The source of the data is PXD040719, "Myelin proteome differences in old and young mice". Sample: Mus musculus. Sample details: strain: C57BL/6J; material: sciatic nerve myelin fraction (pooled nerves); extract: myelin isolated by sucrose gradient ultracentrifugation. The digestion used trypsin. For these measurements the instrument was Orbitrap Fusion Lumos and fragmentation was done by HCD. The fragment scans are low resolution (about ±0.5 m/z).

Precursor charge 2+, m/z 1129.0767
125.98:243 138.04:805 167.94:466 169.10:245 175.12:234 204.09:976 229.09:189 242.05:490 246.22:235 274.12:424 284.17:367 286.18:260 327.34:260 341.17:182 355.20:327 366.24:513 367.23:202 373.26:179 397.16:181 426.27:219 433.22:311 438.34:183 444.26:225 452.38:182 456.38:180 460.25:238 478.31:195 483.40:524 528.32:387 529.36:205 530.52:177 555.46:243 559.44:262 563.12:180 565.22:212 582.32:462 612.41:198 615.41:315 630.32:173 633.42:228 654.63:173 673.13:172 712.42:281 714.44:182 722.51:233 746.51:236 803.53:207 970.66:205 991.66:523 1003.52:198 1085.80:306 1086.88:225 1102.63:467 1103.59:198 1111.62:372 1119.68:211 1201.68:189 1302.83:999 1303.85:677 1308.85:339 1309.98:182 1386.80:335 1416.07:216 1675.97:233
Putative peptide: PSGLQVSTTGQVVAEGQESVQR, near certain, 99%
Chemical formula: C93H157N29O36; Theoretical neutral mass: 2256.1346 Da; Matched intensity: 25%; Bonds covered: 11 of 21; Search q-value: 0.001; Taxon: Mus musculus
Explained peaks: b5 483.40; b3 242.05; y10 1102.63; b6 582.32; y13 1386.80; b4 355.20; a4 327.34; y2-NH3 286.18; y6 746.51; y1 175.12; y16 1675.97; b6-NH3 565.22; y7 803.53; y9 1003.52; y10 isotope 1103.59; y11 1201.68